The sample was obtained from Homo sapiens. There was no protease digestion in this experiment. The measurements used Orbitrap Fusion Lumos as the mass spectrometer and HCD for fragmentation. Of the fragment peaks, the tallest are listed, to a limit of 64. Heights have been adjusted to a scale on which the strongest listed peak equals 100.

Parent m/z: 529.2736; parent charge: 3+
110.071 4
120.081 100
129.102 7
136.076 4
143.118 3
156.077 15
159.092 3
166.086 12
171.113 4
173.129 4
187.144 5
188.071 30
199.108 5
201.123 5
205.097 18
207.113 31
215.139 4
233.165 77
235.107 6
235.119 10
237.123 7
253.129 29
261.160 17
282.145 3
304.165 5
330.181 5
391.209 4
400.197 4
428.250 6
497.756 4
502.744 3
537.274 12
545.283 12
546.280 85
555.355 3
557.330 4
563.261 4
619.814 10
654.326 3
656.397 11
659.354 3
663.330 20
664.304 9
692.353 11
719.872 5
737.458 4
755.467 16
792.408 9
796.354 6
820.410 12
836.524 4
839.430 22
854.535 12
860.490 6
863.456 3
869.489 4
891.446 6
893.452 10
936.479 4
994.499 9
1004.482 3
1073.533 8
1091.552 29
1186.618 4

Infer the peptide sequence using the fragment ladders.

Neutral precursor mass: 1584.799 Da, from m/z 529.2736 at charge 3+.

y ions in order from the C-terminus, measured from water plus a proton (19.018):
y1 156.077: +137.059 = H
y2 253.129: +97.052 = P
y3 400.197: +147.068 = F
y4 563.261: +163.064 = Y
y5 664.304: +101.043 = T
y6 792.408: +128.104 = K
y7 893.452: +101.044 = T
y8 994.499: +101.047 = T
y9 1091.552: +97.053 = P
Intact peptide (MH+) less the final y ion: 494.25 = a gap, not read here

b series read N-terminus first; origin at a proton (1.007):
b2 261.160: +260.153 = a gap that could be F + L/I
b 1186.618: +925.458 = a gap, not read here
Going from the last b ion to the whole peptide (MH+ minus water): 381.18 = a gap, not read here

Across the two ladders, b 261.160 to the complement of y 1091.552: 234.10 = a gap that could be A + Y, or F + S, or H + P

So far the sequence reads <260.153><234.10>PTTKTYFPH, with masses in place of the unread parts.

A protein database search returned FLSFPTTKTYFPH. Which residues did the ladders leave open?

260.153: FL, 260.152 by calculation
234.10: SF, 234.100 by calculation
Its calculated mass is 1584.798 Da, and the precursor gives 1584.799.

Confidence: 99%
Peaks accounted for: 120.081 [imm(F)], 546.280 [y9 2+], 233.165 [a2], 207.113 [internal-SF-CO], 253.129 [y2], 1091.552 [y9], 663.330 [y11 2+], 261.160 [b2], 156.077 [y1], 537.274 [y9-H2O 2+], 893.452 [y7], 235.119 [y2-H2O], 619.814 [y10 2+], 792.408 [y6], 664.304 [y5], 994.499 [y8], 1073.533 [y9-H2O], 428.250 [internal-PTTK], 235.107 [internal-SF], 201.123 [internal-LS], 719.872 [y12 2+], 330.181 [b3-H2O], 199.108 [internal-PT], 400.197 [y3], 110.071 [imm(H)], 171.113 [internal-PT-CO], 173.129 [internal-LS-CO], 497.756 [y8 2+], 563.261 [y4], 136.076 [imm(Y)], 1186.618 [b10], 654.326 [y11-H2O 2+]